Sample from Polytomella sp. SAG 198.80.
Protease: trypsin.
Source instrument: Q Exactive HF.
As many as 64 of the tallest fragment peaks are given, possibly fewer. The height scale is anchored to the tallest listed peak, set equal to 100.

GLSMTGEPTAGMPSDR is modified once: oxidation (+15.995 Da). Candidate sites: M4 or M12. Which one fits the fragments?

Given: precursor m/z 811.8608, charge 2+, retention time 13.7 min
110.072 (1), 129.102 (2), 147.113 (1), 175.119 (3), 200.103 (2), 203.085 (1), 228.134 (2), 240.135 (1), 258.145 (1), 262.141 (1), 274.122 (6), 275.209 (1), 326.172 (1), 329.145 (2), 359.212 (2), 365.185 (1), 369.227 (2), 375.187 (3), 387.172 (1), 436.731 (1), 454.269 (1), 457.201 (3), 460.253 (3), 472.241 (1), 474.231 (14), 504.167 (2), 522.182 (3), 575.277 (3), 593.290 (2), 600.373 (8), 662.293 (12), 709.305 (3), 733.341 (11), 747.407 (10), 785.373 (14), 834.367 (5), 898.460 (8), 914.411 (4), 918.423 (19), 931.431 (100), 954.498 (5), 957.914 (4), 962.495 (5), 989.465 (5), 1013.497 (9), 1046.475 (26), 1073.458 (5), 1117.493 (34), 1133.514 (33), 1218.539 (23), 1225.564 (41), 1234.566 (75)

The modification lies on M4, hence GLSM[+15.9949]TGEPTAGMPSDR. The signal assigned to y9+ at 931.431, y11+ at 1117.493 and y12+ at 1218.539 is compatible with M4 and not with M12.

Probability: 99%
Fragment matches:
931.431: y9+
1117.493: y11+
1218.539: y12+
474.231: y4+
662.293: y6+
914.411: y9-NH3+
175.119: y1+
457.201: y4-NH3+
240.135: b3-H2O+
387.172: b4-H2O+
258.145: b3+